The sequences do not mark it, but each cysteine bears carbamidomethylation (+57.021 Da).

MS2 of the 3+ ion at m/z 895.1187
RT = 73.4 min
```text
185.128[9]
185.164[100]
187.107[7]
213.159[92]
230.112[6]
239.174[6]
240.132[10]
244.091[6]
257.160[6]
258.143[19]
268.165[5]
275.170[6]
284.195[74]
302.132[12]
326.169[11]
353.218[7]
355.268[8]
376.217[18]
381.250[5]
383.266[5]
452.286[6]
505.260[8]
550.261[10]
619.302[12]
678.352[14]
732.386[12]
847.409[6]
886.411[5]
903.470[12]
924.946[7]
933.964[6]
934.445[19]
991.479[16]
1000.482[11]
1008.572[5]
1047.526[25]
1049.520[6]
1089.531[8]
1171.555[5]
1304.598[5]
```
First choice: VIAVSVDPLDSHKGW[+31.9898]ISDINETQK (moderate, 80%)
Precursor neutral mass: 2682.334 Da
Identified fragments:
```text
185.128[9] int. IA
185.164[100] a2
187.107[7] int. VS
213.159[92] b2
230.112[6] int. TQ
239.174[6] none
240.132[10] none
244.091[6] int. NE
257.160[6] y2-H2O
258.143[19] y2-NH3
268.165[5] none
275.170[6] y2
284.195[74] b3
302.132[12] int. SVD
326.169[11] int. DPL
353.218[7] none
355.268[8] a4
376.217[18] y3
381.250[5] none
383.266[5] b4
452.286[6] b5-H2O
505.260[8] y4
550.261[10] int. PLDSH
619.302[12] y5
678.352[14] int. PLDSHK
732.386[12] y6
847.409[6] y7
886.411[5] y15-H2O^2
903.470[12] none
924.946[7] none
933.964[6] none
934.445[19] y8
991.479[16] y17-H2O^2
1000.482[11] y17^2
1008.572[5] none
1047.526[25] y9
1049.520[6] none
1089.531[8] none
1171.555[5] none
1304.598[5] y11-H2O
```

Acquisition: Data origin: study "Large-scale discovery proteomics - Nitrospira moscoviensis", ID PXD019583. This sample is of Nitrospira moscoviensis origin. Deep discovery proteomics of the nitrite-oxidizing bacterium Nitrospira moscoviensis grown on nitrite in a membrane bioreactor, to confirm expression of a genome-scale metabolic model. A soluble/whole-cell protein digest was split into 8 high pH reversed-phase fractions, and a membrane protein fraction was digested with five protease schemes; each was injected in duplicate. Sample details: run type: fraction series; strain: M-1; genome: NZ_CP011801.1; material: cells; medium: NOB mineral salts medium with nitrite; setting: membrane bioreactor, steady state; extract: soluble protein fraction, high pH reversed-phase fractionated; fraction: high pH fraction 6. Digestion protease: trypsin. Mass spectrometer used: Q Exactive.